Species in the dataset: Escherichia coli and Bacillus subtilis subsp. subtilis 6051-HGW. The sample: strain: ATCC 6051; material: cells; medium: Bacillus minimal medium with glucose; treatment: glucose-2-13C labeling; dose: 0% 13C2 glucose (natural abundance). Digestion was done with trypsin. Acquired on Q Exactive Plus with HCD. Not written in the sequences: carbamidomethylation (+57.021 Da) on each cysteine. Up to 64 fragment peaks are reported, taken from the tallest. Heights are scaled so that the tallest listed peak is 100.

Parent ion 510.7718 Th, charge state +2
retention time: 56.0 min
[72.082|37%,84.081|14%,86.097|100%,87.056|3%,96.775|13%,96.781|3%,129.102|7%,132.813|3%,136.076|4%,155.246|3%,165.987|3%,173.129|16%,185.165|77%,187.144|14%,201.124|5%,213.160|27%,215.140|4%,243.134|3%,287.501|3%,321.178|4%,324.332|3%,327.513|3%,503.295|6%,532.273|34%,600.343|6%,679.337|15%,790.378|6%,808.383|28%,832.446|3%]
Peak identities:
| m/z | ion |
|---|---|
| 72.082 | V immonium |
| 84.081 | K-NH3 immonium |
| 86.097 | L/I immonium |
| 87.056 | N immonium |
| 129.102 | y1-H2O |
| 185.165 | a2 |
| 213.160 | b2 |
| 215.140 | int(IE-CO) |
| 243.134 | int(IE) |
| 321.178 | y3 |
| 532.273 | y5 |
| 679.337 | y6 |
| 790.378 | y7-H2O |
| 808.383 | y7 |
Likeliest peptide: VIEFPNSSK, probability 0.99
Modifications: none
Elemental formula: C46H73N11O15
Monoisotopic mass: 1019.5288 Da
Error: +0.3 ppm
Share of listed intensity explained: 81%
From protein: Inosine-5'-monophosphate dehydrogenase (guaB, P21879)
Residues: 207-215
Taxon: Bacillus subtilis